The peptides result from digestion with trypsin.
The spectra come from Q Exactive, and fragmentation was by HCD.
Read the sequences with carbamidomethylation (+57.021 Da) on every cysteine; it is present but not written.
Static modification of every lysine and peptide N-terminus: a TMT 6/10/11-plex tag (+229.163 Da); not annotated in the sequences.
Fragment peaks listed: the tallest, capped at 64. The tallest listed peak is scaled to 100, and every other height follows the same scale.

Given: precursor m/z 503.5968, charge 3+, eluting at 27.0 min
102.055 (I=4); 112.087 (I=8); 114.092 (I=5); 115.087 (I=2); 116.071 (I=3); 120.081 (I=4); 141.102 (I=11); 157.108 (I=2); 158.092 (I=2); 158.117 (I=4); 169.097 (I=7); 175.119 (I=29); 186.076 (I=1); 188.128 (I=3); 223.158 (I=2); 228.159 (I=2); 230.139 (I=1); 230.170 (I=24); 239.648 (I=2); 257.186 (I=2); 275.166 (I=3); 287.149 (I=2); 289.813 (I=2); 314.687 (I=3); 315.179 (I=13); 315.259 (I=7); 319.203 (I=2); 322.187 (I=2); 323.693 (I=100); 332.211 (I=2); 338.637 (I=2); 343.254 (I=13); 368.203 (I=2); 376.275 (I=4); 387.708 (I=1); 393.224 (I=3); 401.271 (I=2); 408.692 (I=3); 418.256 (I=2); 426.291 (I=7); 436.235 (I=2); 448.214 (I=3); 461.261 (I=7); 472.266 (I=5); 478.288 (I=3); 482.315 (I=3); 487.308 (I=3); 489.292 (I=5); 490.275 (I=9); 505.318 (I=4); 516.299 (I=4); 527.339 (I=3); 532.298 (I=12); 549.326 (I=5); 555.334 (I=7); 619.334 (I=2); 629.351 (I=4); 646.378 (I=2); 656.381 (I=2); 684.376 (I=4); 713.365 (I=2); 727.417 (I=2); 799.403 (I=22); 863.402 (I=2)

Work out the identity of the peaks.
  175.119 y1
  478.288 y3
  239.648 y3^2
  549.326 y4
  275.166 y4^2
  646.378 y5
  323.693 y5^2
  343.254 b1
  619.334 b3
  863.402 b5
  157.108 y1-H2O
  158.092 y1-NH3
  461.261 y3-NH3
  532.298 y4-NH3
  629.351 y5-NH3
  315.179 y5-NH3^2
  426.291 b2-CH4SO
  555.334 b3-CH4SO
  684.376 b4-CH4SO
  799.403 b5-CH4SO
  315.259 a1
  141.102 internal-PA-CO
  169.097 internal-PA
  472.266 internal-PAFR
  102.055 immonium E
  112.087 immonium R-NH3
  120.081 immonium F
  230.170 tag ion

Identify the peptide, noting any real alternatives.
LM(ox)EEDPAFRR
Confidence: confident, 99%

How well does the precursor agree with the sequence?
Error in ppm: +2.0 (calculated m/z 503.5958).

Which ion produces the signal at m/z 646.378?
m/z 646.378 is labelled y5, which refers to the last 5 residues (PAFRR), charge 1+.